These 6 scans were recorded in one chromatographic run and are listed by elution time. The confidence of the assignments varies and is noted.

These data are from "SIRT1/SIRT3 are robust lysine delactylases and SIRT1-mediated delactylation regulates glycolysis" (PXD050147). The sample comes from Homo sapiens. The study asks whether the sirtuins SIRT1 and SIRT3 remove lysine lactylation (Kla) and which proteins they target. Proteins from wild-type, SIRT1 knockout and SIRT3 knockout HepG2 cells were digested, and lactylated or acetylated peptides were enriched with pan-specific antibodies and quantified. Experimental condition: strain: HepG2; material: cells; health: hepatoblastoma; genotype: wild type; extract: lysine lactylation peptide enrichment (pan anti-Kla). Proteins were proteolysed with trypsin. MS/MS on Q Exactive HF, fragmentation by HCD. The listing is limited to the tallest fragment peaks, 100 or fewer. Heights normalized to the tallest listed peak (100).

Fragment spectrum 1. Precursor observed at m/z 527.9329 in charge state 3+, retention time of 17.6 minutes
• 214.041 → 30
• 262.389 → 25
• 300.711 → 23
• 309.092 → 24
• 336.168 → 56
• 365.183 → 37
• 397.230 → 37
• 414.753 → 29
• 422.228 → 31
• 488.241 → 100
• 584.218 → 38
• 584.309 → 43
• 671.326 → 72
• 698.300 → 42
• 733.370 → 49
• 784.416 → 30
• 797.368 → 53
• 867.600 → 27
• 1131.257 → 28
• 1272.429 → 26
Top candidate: GRPC[+57.0215]K[+72.0211]IVEM[+15.9949]STSK picked at isotope +1
Conf.: low, 40%
Alternative assignments: anything else, low, 60%
Peak labels: b5++ 336.168, y4 422.228, b5 671.326, y6 698.300, y7-CH4SO 733.370, b6 784.416, y7 797.368

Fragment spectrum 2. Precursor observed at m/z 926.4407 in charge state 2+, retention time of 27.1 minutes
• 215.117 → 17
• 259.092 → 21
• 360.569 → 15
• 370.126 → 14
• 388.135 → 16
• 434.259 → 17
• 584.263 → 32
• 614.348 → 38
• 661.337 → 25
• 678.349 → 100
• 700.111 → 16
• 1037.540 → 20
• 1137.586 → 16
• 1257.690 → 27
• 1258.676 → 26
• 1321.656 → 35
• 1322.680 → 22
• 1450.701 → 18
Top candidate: AAEEEPSTSATVPM[+15.9949]SK[+72.0211]K picked at isotope +1
Conf.: very low, 35%
Alternative assignments: anything else, moderate, 65%
Peak labels: int(EE) 259.092, int(EEE-H2O) 370.126, int(EEE) 388.135, y3 434.259, y5-CH4SO 614.348, y12++ 661.337, y5 678.349, y10 1137.586, y12 1321.656, y13 1450.701

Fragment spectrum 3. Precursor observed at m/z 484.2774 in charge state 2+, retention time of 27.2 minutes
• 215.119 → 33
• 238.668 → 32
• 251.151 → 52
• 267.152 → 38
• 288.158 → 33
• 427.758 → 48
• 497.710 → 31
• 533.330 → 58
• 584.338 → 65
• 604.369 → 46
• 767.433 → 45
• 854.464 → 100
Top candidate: ISYASK[+72.0211]VK
Conf.: moderate, 65%
Alternative assignments: ISYASKVK[+72.0211], very low, 5%; anything else, very low, 30%
The fragments leave the site open.
Peak labels for the first candidate: int(SK[+72.0211]) 288.158, y4 533.330, y5 604.369, y6 767.433, y7 854.464

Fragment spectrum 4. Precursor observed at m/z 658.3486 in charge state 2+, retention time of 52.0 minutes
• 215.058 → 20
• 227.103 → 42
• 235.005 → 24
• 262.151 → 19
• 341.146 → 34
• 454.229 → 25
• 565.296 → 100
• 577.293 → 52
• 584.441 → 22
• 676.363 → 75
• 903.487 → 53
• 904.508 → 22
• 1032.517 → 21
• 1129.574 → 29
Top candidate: VSPENLVDK[+72.0211]SR
Conf.: high, 90%
Mods: lactylation on K9 | Calculated monoisotopic mass: 1314.6779 Da | Error: +3.6 ppm | Bonds covered: 5 of 10 | Source protein: Nuclear receptor corepressor 1 (NCOR1, O75376) | Order taken from the database: V1-S2, P3-E4, N5-L6, D8-K9, S10-R11
Peak labels: int(PE) 227.103, y2 262.151, int(PEN) 341.146, int(PENL) 454.229, y9++ 565.296, y4 577.293, y5 676.363, y7 903.487, y9 1129.574

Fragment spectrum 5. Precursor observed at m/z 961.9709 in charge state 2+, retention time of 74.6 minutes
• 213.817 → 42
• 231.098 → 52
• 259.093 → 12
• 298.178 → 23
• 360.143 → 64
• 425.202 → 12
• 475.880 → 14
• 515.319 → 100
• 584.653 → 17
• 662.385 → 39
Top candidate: TEEIAEEEETVFPK[+72.0211]AK picked at isotope +1
Conf.: very low, 35%
Alternative assignments: anything else, moderate, 65%
Peak labels: b2 231.098, int(EE) 259.093, int(PK[+72.0211]) 298.178, b3 360.143, y4 515.319, y5 662.385

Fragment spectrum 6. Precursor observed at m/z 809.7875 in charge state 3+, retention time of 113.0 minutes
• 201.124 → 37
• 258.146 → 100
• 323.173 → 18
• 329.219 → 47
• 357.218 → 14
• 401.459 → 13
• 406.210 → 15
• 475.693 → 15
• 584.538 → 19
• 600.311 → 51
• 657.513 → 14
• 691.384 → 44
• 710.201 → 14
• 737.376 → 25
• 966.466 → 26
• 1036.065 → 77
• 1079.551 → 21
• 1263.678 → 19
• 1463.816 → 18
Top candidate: SLGVPGPATLAK[+72.0211]ALLQTHPEAQR
Conf.: low, 40%
Alternative assignments: anything else, low, 60%
Peak labels: b2 201.124, b3 258.146, int(PGPA) 323.173, a4 329.219, b4 357.218, y5 600.311, y6 737.376, y8 966.466, y19++ 1036.065, y9 1079.551, y11 1263.678, y12 1463.816